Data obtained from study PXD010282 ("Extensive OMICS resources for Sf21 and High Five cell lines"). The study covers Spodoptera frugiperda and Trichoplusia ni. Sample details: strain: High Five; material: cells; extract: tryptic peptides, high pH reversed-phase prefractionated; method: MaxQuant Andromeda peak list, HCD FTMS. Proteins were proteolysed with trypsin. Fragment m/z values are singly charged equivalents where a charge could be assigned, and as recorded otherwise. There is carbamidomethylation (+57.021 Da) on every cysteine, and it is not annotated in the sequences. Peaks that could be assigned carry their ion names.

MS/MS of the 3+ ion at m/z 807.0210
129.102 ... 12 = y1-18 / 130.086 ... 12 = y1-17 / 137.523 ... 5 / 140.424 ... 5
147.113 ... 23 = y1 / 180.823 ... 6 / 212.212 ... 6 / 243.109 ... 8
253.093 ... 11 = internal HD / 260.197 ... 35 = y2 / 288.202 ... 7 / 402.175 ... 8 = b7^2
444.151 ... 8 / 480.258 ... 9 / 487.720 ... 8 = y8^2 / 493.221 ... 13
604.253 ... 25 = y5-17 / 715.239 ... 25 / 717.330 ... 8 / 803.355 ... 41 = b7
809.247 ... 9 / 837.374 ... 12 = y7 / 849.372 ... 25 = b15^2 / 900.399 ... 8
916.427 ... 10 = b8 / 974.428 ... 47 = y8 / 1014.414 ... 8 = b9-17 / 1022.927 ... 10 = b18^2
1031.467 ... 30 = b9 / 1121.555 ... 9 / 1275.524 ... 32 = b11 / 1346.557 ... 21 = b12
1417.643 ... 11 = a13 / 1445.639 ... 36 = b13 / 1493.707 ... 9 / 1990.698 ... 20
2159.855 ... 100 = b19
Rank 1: RNMTENGIDEDAVHDTMDDLK
Conf.: very strong, 99%
Modifications: none | Monoisotopic mass: 2418.0428 Da | Precursor error: -0.7 ppm | Intensity explained: 77% | Bonds covered: 11 of 20 | Source protein: Charged multivesicular body protein 7 isoform X1 (LOC113492259, A0A7E5VB27) | Taxon: Trichoplusia ni | Stretches of unproven order: R1-G7, E10-D11, T16-D18